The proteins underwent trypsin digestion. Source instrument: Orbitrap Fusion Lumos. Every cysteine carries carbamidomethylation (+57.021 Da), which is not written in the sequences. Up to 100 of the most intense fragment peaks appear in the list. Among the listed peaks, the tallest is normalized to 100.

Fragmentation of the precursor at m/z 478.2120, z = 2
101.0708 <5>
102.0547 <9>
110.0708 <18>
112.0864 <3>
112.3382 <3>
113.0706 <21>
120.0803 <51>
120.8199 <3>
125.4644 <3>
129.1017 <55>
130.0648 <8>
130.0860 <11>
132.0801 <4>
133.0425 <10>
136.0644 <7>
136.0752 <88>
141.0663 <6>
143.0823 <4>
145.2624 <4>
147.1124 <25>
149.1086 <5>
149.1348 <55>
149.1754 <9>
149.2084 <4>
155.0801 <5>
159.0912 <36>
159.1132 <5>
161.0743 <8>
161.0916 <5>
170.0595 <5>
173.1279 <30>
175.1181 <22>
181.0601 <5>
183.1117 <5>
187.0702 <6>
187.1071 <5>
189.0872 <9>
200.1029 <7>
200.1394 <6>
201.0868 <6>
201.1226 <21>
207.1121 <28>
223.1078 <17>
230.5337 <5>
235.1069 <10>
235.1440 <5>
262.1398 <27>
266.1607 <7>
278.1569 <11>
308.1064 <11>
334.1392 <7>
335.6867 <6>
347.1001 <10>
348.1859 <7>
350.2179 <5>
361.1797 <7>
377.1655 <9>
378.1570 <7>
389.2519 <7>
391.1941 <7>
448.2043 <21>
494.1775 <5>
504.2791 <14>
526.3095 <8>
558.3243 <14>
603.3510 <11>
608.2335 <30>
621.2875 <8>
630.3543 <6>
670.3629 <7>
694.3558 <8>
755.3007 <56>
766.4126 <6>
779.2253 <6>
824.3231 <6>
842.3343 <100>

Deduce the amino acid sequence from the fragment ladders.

Taking the precursor at m/z 478.2120 with its charge of 2+, we get a neutral mass of 954.409 Da.

y series, reading in from the C-terminus, initial value water plus a proton (19.018):
y1 147.1124: +128.0946 = K
y2 262.1398: +115.0274 = D
y3 377.1655: +115.0257 = D
y4 448.2043: +71.0388 = A
y5 608.2335: +160.0292 = C(+57.02)
y6 755.3007: +147.0672 = F
y7 842.3343: +87.0336 = S
From the last y ion to the whole peptide (MH+): 113.08 = L/I

The spectrum is assigned to ISFCADDK, calculated mass 954.412 Da. The ladders do not distinguish L from I.

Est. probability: 0.99
Labelled peaks:
- 147.1124: y1 +K
- 262.1398: y2 +D
- 377.1655: y3 +D
- 448.2043: y4 +A
- 608.2335: y5 +C
- 755.3007: y6 +F
- 378.1570: y6++
- 842.3343: y7 +S
- 201.1226: b2 +IS
- 129.1017: y1-H2O
- 130.0860: y1-NH3
- 824.3231: y7-H2O
- 183.1117: b2-H2O
- 173.1279: a2
- 347.1001: internal-CAD
- 120.0803: Imm-F
- 133.0425: Imm-C(cam)